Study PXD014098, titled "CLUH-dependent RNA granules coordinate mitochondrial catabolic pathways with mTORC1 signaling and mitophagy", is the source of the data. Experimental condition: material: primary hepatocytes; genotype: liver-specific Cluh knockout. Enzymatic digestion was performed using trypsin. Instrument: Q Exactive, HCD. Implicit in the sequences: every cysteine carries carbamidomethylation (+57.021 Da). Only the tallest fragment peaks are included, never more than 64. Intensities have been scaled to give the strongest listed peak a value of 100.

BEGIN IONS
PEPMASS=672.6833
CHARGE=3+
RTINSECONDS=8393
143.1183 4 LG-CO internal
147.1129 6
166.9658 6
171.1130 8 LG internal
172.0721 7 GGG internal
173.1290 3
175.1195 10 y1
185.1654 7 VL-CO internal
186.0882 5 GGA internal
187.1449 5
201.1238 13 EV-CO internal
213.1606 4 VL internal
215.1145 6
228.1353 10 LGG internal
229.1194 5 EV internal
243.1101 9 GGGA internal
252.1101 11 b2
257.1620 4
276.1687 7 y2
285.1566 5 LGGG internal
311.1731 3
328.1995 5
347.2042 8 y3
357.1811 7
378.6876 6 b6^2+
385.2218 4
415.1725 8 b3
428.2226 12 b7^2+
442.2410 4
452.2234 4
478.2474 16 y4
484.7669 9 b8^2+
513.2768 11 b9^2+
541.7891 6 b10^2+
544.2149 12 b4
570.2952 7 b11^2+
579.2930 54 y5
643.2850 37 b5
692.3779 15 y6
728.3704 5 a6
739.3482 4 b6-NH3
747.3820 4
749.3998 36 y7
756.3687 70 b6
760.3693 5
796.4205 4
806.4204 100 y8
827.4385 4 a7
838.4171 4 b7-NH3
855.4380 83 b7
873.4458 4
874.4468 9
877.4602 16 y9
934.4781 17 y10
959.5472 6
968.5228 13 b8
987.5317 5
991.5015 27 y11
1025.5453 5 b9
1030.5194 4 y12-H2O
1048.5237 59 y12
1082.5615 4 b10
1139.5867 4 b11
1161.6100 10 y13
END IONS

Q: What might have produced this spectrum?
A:
- NHYEVLVLGGGAGGITMATR, secure, 99%

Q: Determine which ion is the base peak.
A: m/z 806.4204 corresponds to y8, i.e. the last 8 residues (GGITMATR), charge 1+.

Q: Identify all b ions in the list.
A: b2, b3, b4, b5, b6, b7, b8, b9, b10 and b11.